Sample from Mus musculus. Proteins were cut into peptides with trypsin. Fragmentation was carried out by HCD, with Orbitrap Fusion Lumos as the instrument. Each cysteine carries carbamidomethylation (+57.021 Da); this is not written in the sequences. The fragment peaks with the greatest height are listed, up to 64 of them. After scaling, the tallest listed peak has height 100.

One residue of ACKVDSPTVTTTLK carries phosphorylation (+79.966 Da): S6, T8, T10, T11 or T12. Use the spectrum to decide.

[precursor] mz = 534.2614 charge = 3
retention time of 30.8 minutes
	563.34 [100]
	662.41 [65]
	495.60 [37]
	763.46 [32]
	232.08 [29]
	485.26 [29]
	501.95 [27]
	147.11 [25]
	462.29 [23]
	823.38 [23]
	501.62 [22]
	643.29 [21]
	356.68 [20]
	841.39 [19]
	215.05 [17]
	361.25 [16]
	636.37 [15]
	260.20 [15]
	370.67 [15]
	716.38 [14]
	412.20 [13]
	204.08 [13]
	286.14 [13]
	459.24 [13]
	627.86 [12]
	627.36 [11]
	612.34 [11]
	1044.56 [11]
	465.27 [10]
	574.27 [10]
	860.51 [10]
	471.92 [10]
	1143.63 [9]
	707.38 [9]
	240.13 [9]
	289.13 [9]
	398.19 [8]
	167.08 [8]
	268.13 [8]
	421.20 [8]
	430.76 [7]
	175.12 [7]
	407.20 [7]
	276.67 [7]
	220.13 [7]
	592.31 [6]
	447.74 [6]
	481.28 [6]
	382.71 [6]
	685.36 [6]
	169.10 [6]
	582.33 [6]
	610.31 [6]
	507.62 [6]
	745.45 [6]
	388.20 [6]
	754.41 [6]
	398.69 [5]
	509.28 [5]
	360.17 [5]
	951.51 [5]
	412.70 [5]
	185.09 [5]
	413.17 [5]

S6 accounts for y8++ at 430.76, y7 at 763.46 and y8 at 860.51, which T8 cannot do. The ions y5 at 563.34, y6 at 662.41 and y7 at 763.46 fit S6 and not T10. y5 at 563.34, y6 at 662.41 and y7 at 763.46 can be matched with the modification on S6, but not with it on T11. With the modification at S6, the peptide reads ACKVDS[Phospho]PTVTTTLK.

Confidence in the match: firm, 99%
Explained peaks:
y5 563.34
y6 662.41
y7 763.46
b2 232.08
y1 147.11
y4 462.29
b6-H3PO4 643.29
b8-H3PO4 841.39
y3 361.25
y12-H3PO4++ 636.37
y2 260.20
b7-H3PO4++ 370.67
y13-H3PO4++ 716.38
a2 204.08
b4 459.24
y10-H3PO4 1044.56
y9-H3PO4++ 465.27
b5 574.27
y8 860.51
y11-H3PO4 1143.63
int CK 289.13
b8-H3PO4++ 421.20
y8++ 430.76
y12++ 685.36
y7-H2O 745.45
int CKV 388.20
b3 360.17